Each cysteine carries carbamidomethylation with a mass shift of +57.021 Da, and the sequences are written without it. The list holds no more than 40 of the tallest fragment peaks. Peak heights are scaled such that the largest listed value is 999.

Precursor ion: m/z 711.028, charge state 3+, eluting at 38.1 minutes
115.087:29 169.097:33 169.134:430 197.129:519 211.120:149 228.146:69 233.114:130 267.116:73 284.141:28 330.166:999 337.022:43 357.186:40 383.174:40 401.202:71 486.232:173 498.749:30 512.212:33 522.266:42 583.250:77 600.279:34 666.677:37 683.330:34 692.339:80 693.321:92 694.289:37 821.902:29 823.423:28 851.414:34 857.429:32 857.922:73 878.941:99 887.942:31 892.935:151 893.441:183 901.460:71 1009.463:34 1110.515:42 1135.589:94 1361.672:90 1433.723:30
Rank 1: AREEGRAPEQRPAPNAAPVD
Reliability: secure
Chemical formula: C88H143N31O31; Calculated mass: 2130.0566 Da; Bond coverage: 10 of 19; Observed mass: 2130.062 Da
What each peak is: 169.097 [internal AP], 169.134 [internal PV-CO], 197.129 [internal PV], 211.120 [b2-NH3], 228.146 [b2], 233.114 [y2], 330.166 [y3], 357.186 [b3], 401.202 [y4], 486.232 [b4], 498.749 [b9(2+)], 522.266 [internal PAPNAA], 683.330 [y7], 821.902 [b15-NH3(2+)], 823.423 [y16(2+)], 851.414 [y9], 857.429 [b16-NH3(2+)], 878.941 [y17-H2O(2+)], 887.942 [y17(2+)], 892.935 [b17-NH3(2+)], 893.441 [b17-NH3(2+) iso1], 901.460 [b17(2+)], 1135.589 [y11], 1361.672 [y13]

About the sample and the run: organism=Homo sapiens. Fragmentation mode: HCD.